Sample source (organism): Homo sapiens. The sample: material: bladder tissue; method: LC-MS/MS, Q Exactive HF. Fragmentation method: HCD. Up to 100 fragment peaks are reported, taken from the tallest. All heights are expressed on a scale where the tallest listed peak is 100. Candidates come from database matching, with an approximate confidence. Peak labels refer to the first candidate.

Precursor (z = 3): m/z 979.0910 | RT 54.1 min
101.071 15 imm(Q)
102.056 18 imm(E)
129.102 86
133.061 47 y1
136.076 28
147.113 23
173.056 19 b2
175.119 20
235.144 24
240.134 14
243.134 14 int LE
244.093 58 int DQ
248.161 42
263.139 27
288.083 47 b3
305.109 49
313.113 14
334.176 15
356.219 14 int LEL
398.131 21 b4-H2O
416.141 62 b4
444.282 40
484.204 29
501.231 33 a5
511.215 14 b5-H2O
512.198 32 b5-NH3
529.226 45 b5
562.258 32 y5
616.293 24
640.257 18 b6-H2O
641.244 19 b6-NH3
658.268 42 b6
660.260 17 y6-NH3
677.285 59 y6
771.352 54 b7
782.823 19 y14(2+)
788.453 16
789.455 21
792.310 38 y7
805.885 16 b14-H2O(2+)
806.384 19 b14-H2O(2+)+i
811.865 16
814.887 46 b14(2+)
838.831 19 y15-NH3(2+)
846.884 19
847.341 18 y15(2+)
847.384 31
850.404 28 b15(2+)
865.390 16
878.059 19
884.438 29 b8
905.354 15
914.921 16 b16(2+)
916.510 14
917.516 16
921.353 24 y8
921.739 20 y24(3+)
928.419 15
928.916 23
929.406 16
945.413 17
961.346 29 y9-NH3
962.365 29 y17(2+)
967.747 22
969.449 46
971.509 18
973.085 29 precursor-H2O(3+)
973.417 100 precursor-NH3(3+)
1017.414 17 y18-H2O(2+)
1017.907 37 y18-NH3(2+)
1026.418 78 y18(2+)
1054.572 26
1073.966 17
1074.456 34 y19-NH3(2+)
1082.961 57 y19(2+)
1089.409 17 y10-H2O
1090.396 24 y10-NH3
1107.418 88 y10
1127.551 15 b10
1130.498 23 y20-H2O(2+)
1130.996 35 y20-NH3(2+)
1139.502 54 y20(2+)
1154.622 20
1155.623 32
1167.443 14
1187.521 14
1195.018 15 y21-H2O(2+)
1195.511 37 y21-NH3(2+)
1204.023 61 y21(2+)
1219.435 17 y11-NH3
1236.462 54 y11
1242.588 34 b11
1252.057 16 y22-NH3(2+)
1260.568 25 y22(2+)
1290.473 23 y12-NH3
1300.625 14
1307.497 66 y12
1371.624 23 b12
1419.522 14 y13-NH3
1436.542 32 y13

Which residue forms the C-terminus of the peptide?
It is asparagine (N).

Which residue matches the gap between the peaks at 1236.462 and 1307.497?
The distance between the peaks is 71.035, which fits the residue mass of alanine (A), 71.037.

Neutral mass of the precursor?
2934.251 Da, found by subtracting 1.00728 from the m/z and multiplying the difference by 3.

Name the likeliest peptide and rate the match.
GDDQLELIKDDEKEAEEGEDDRDSAN [99%]